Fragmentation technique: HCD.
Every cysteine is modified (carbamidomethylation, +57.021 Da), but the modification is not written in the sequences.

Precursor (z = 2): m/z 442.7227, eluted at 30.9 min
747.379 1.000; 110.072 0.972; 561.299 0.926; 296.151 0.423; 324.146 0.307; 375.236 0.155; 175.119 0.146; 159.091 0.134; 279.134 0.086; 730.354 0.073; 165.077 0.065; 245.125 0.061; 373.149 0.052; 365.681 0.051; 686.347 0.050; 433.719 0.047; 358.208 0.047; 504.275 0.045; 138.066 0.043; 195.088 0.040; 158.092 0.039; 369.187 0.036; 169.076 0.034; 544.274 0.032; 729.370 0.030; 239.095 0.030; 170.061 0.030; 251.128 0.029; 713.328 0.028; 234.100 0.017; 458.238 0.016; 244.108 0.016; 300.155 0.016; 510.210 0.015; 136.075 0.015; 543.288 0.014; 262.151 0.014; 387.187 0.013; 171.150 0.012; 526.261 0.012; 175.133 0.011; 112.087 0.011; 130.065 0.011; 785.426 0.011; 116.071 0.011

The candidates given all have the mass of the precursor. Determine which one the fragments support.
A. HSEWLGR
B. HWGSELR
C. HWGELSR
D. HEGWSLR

Option C: HWGELSR. How many b and y ions does each candidate match? 2 for A, 5 for B, 8 for C and 4 for D.

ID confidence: 99%
Fragment assignments:
- 110.072: immonium H
- 112.087: immonium R-NH3
- 158.092: y1-NH3
- 159.091: immonium W
- 175.119: y1
- 244.108: internal WG
- 245.125: y2-NH3
- 262.151: y2
- 296.151: a2
- 300.155: internal GEL
- 324.146: b2
- 358.208: y3-NH3
- 365.681: y6-NH3++
- 373.149: internal WGE
- 375.236: y3
- 387.187: internal GELS
- 433.719: precursor-H2O++
- 504.275: y4
- 510.210: b4
- 543.288: y5-H2O
- 544.274: y5-NH3
- 561.299: y5
- 729.370: y6-H2O
- 730.354: y6-NH3
- 747.379: y6